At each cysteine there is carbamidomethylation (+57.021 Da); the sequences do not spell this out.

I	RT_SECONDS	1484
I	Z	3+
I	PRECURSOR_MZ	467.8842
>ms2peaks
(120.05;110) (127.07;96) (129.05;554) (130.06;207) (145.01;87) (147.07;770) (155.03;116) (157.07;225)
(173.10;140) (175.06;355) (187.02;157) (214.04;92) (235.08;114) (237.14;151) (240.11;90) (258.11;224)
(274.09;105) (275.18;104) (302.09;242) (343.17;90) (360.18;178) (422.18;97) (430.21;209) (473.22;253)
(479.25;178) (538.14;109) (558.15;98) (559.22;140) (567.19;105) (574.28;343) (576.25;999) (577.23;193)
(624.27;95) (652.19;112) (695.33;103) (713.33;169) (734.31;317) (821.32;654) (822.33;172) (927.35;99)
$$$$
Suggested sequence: SSGGGEDVHPGFQK
Est. probability: 0.99
Also possible: -
PTMs: none | Monoisotopic mass: 1400.6321 Da | Explained intensity: 52% | Residues whose order the peaks leave open: G3-E6, D7-V8
Peak identities:
imm. F: 120.05
y1-H2O: 129.05
y1: 147.07
b2-H2O: 157.07
b2: 175.06
b3-H2O: 214.04
y4++: 240.11
y2-NH3: 258.11
y2: 275.18
y3: 422.18
y4: 479.25
y5-NH3: 559.22
y5: 576.25
y5 13C: 577.23
y6-H2O: 695.33
y6: 713.33
y8: 927.35

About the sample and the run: enzyme=trypsin. Peptides were fragmented with HCD. Expect fragment mass errors of up to 0.5 m/z.